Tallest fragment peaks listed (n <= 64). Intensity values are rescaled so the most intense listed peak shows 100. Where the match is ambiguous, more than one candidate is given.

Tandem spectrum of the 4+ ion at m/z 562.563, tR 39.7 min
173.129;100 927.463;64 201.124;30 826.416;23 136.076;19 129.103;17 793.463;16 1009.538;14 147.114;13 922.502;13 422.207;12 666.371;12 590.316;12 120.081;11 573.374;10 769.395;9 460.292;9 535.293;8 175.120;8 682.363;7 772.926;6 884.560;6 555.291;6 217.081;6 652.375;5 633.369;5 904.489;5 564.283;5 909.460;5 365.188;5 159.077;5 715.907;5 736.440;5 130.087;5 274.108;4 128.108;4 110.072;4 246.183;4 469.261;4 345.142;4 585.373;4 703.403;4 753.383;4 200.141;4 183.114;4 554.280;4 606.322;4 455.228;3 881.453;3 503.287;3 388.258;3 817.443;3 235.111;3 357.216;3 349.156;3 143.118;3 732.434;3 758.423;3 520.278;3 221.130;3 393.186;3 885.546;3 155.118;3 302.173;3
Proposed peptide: KLDYLVSSRPTAVNLSDAAVK (very high, 99%)
Modified residues: none
Chemical formula: C99H167N27O32
Calculated mass: 2246.2270 Da
Backbone bonds with an ion: 12 of 20
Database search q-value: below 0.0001
Stretches of unproven order: K1-D3, S7-A12
Marked peaks:
- 136.08: immonium Y
- 129.10: y1-H2O
- 147.11: y1
- 666.37: b12²⁺
- 590.32: y6
- 772.93: b14²⁺
- 633.37: b5
- 715.91: b13²⁺
- 130.09: y1-NH3
- 246.18: y2
- 703.40: y7
- 503.29: y5
- 388.26: y4
- 817.44: y8
- 357.22: b3
- 732.43: b6
- 758.42: y15²⁺
- 520.28: b4

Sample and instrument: Enzyme used for proteolysis: trypsin. Spectra were acquired by HCD fragmentation.